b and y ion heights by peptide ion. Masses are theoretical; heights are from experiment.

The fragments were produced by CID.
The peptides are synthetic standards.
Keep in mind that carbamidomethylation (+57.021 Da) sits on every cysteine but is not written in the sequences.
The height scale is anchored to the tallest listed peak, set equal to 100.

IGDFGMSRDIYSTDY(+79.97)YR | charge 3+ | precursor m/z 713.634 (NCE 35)
-----
m/z:286.140 i:19 id:b3
m/z:291.110 i:1 id:y3^2
m/z:348.623 i:3 id:y4^2
m/z:399.147 i:12 id:y5^2
m/z:433.208 i:15 id:b4
m/z:442.663 i:11 id:y6^2
m/z:490.230 i:39 id:b5
m/z:524.195 i:26 id:y7^2
m/z:546.761 i:39 id:b10^2
m/z:581.212 i:51 id:y3
m/z:621.270 i:14 id:b6
m/z:628.292 i:71 id:b11^2
m/z:638.250 i:7 id:y9^2
m/z:671.808 i:23 id:b12^2
m/z:696.239 i:100 id:y4
m/z:759.817 i:38 id:y11^2
m/z:779.846 i:36 id:b14^2
m/z:797.287 i:56 id:y5
m/z:825.337 i:14 id:y12^2
m/z:853.848 i:72 id:y13^2
m/z:864.403 i:7 id:b8
m/z:884.319 i:73 id:y6
m/z:901.361 i:1 id:b15^2
m/z:927.382 i:38 id:y14^2
m/z:979.430 i:12 id:b9
m/z:984.895 i:66 id:y15^2
m/z:1013.406 i:52 id:y16^2
m/z:1047.382 i:56 id:y7
m/z:1092.514 i:34 id:b10
m/z:1160.466 i:1 id:y8
m/z:1255.578 i:11 id:b11
-----

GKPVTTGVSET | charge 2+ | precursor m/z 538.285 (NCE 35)
-----
m/z:186.124 i:28 id:b2
m/z:249.108 i:2 id:y2
m/z:283.176 i:7 id:b3
m/z:336.140 i:19 id:y3
m/z:370.719 i:7 id:b8^2
m/z:382.245 i:28 id:b4
m/z:414.235 i:12 id:b9^2
m/z:435.209 i:5 id:y4
m/z:478.756 i:72 id:b10^2
m/z:483.293 i:19 id:b5
m/z:492.230 i:14 id:y5
m/z:509.774 i:5 id:y10^2
m/z:584.340 i:9 id:b6
m/z:593.278 i:16 id:y6
m/z:641.362 i:2 id:b7
m/z:694.325 i:37 id:y7
m/z:740.430 i:63 id:b8
m/z:827.462 i:21 id:b9
m/z:890.447 i:100 id:y9
m/z:956.505 i:35 id:b10
-----

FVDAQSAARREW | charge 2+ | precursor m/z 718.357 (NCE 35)
-----
m/z:247.144 i:1 id:b2
m/z:362.171 i:4 id:b3
m/z:433.208 i:1 id:b4
m/z:490.241 i:4 id:y3
m/z:502.257 i:3 id:y8^2
m/z:537.776 i:100 id:y9^2
m/z:551.791 i:9 id:b10^2
m/z:561.267 i:3 id:b5
m/z:595.289 i:6 id:y10^2
m/z:616.313 i:14 id:b11^2
m/z:644.823 i:1 id:y11^2
m/z:875.448 i:1 id:y7
m/z:946.474 i:3 id:b9
-----

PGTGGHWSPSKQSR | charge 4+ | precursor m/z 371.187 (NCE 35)
-----
m/z:131.579 i:1 id:y2^2
m/z:155.081 i:4 id:b2
m/z:175.119 i:4 id:y1
m/z:195.608 i:7 id:y3^2
m/z:254.119 i:24 id:b6^2
m/z:256.129 i:3 id:b3
m/z:259.656 i:4 id:y4^2
m/z:262.151 i:17 id:y2
m/z:303.172 i:2 id:y5^2
m/z:313.151 i:5 id:b4
m/z:325.838 i:3 id:y8^3
m/z:347.159 i:8 id:b7^2
m/z:351.698 i:38 id:y6^2
m/z:364.846 i:1 id:b11^3
m/z:390.210 i:59 id:y3
m/z:395.214 i:22 id:y7^2
m/z:407.532 i:2 id:b12^3
m/z:409.539 i:13 id:y11^3
m/z:436.542 i:3 id:b13^3
m/z:439.201 i:6 id:b9^2
m/z:443.222 i:43 id:y12^3
m/z:462.229 i:100 id:y13^3
m/z:482.717 i:11 id:b10^2
m/z:488.254 i:50 id:y8^2
m/z:507.231 i:12 id:b6
m/z:518.305 i:5 id:y4
m/z:546.765 i:7 id:b11^2
m/z:556.783 i:2 id:y9^2
m/z:585.294 i:2 id:y10^2
m/z:605.337 i:6 id:y5
m/z:613.805 i:16 id:y11^2
m/z:693.310 i:2 id:b7
m/z:702.389 i:6 id:y6
m/z:780.342 i:5 id:b8
m/z:964.427 i:1 id:b10
-----

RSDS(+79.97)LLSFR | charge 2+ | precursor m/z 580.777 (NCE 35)
-----
m/z:175.119 i:8 id:y1
m/z:244.140 i:8 id:b2
m/z:261.655 i:4 id:y4^2
m/z:263.586 i:3 id:b4^2
m/z:320.129 i:2 id:b5^2
m/z:322.187 i:100 id:y2
m/z:359.167 i:47 id:b3
m/z:376.671 i:2 id:b6^2
m/z:409.219 i:2 id:y3
m/z:420.187 i:4 id:b7^2
m/z:459.210 i:18 id:y7^2
m/z:493.721 i:5 id:b8^2
m/z:502.726 i:5 id:y8^2
m/z:635.388 i:1 id:y5
m/z:752.334 i:1 id:b6
m/z:802.386 i:24 id:y6
m/z:839.366 i:2 id:b7
m/z:917.413 i:8 id:y7
m/z:986.434 i:4 id:b8
m/z:1004.445 i:2 id:y8
-----

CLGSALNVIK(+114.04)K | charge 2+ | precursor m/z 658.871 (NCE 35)
-----
m/z:274.122 i:19 id:b2
m/z:331.143 i:20 id:b3
m/z:358.227 i:1 id:y5^2
m/z:389.251 i:37 id:y2
m/z:414.769 i:2 id:y6^2
m/z:418.175 i:8 id:b4
m/z:489.213 i:10 id:b5
m/z:493.803 i:4 id:y8^2
m/z:502.335 i:50 id:y3
m/z:522.314 i:11 id:y9^2
m/z:578.856 i:8 id:y10^2
m/z:601.403 i:54 id:y4
m/z:602.297 i:27 id:b6
m/z:715.446 i:68 id:y5
m/z:716.340 i:22 id:b7
m/z:815.408 i:16 id:b8
m/z:828.530 i:61 id:y6
m/z:899.567 i:37 id:y7
m/z:928.492 i:12 id:b9
m/z:986.599 i:25 id:y8
m/z:1043.621 i:100 id:y9
m/z:1170.630 i:28 id:b10
-----

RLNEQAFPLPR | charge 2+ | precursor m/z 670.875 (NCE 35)
-----
m/z:270.192 i:2 id:b2
m/z:272.172 i:13 id:y2
m/z:356.690 i:4 id:b6^2
m/z:384.235 i:7 id:b3
m/z:385.256 i:4 id:y3
m/z:430.225 i:3 id:b7^2
m/z:478.751 i:2 id:b8^2
m/z:479.261 i:2 id:y8^2
m/z:482.309 i:34 id:y4
m/z:513.278 i:49 id:b4
m/z:535.293 i:1 id:b9^2
m/z:536.283 i:2 id:y9^2
m/z:583.819 i:2 id:b10^2
m/z:629.377 i:22 id:y5
m/z:641.337 i:18 id:b5
m/z:700.414 i:14 id:y6
m/z:712.374 i:28 id:b6
m/z:828.473 i:76 id:y7
m/z:859.442 i:77 id:b7
m/z:956.495 i:4 id:b8
m/z:957.515 i:12 id:y8
m/z:1069.579 i:100 id:b9
m/z:1071.558 i:25 id:y9
m/z:1166.632 i:16 id:b10
m/z:1184.642 i:43 id:y10
-----

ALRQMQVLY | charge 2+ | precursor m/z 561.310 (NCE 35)
-----
m/z:182.081 i:6 id:y1
m/z:185.128 i:2 id:b2
m/z:295.165 i:21 id:y2
m/z:341.230 i:7 id:b3
m/z:364.697 i:2 id:b6^2
m/z:394.234 i:3 id:y3
m/z:469.288 i:1 id:b4
m/z:470.773 i:100 id:b8^2
m/z:522.292 i:3 id:y4
m/z:600.329 i:5 id:b5
m/z:728.387 i:15 id:b6
m/z:781.391 i:1 id:y6
m/z:827.456 i:52 id:b7
m/z:937.492 i:1 id:y7
m/z:940.540 i:19 id:b8
-----

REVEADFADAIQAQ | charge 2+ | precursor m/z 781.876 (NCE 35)
-----
m/z:286.151 i:2 id:b2
m/z:346.172 i:1 id:y3
m/z:385.219 i:6 id:b3
m/z:424.201 i:2 id:b7^2
m/z:459.256 i:11 id:y4
m/z:459.719 i:3 id:b8^2
m/z:514.262 i:18 id:b4
m/z:517.233 i:9 id:b9^2
m/z:530.293 i:10 id:y5
m/z:552.751 i:19 id:b10^2
m/z:585.299 i:27 id:b5
m/z:609.293 i:1 id:b11^2
m/z:645.320 i:13 id:y6
m/z:673.323 i:2 id:b12^2
m/z:700.326 i:23 id:b6
m/z:708.841 i:10 id:b13^2
m/z:716.357 i:100 id:y7
m/z:847.394 i:38 id:b7
m/z:863.426 i:11 id:y8
m/z:918.432 i:46 id:b8
m/z:978.453 i:6 id:y9
m/z:1033.458 i:38 id:b9
m/z:1049.490 i:7 id:y10
m/z:1104.496 i:36 id:b10
m/z:1178.532 i:7 id:y11
m/z:1217.580 i:3 id:b11
m/z:1345.638 i:2 id:b12
m/z:1416.675 i:1 id:b13
-----

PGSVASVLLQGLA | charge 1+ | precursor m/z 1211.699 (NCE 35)
-----
m/z:412.219 i:5 id:b5
m/z:499.251 i:1 id:b6
m/z:598.320 i:6 id:b7
m/z:614.387 i:2 id:y6
m/z:711.404 i:16 id:b8
m/z:800.488 i:1 id:y8
m/z:824.488 i:17 id:b9
m/z:952.546 i:47 id:b10
m/z:1009.568 i:35 id:b11
m/z:1122.652 i:100 id:b12
-----